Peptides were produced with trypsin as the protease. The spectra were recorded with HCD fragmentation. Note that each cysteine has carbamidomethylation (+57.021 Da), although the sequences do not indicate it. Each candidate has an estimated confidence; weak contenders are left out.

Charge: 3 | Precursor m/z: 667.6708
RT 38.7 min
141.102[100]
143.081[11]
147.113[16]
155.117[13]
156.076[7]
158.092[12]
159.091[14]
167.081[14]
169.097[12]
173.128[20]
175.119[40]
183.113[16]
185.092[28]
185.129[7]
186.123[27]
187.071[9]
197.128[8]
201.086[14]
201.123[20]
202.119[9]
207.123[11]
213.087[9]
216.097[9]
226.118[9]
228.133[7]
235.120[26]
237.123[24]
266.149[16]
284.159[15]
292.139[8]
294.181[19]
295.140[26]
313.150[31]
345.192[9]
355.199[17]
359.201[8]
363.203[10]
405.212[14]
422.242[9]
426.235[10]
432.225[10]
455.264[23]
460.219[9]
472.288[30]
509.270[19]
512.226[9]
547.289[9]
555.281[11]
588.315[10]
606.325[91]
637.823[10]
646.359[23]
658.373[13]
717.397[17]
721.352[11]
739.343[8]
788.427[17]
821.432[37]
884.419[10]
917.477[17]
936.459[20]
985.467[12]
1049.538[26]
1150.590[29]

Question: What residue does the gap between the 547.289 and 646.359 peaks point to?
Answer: The match is valine (V): gap 99.070, residue mass 99.068.

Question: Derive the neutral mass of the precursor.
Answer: 1999.991 Da, obtained as 3 × (m/z − 1.00728).

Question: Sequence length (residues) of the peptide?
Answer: 18 residues long.

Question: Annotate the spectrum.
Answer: 147.11 = y1 | 266.15 = internal PSV-H2O | 284.16 = internal PSV | 294.18 = y2 | 295.14 = internal PSQ-H2O | 313.15 = internal PSQ | 345.19 = b3-H2O | 355.20 = internal APSV | 359.20 = b7++ | 363.20 = b3 | 405.21 = y3-NH3 | 422.24 = y3 | 426.24 = internal PSVAA | 460.22 = internal PSQF | 509.27 = y4 | 547.29 = b5 | 555.28 = internal PSVAAE | 588.32 = y5-H2O | 606.33 = y5 | 646.36 = b6 | 717.40 = b7 | 721.35 = y6 | 788.43 = b8 | 884.42 = y7 | 917.48 = b9 | 985.47 = y8

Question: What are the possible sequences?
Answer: KYAPSVAAEVTYDPSQFK, probability 99%

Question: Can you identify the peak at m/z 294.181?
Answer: The signal at m/z 294.181 corresponds to y2, namely the last 2 residues (FK), charge 1+.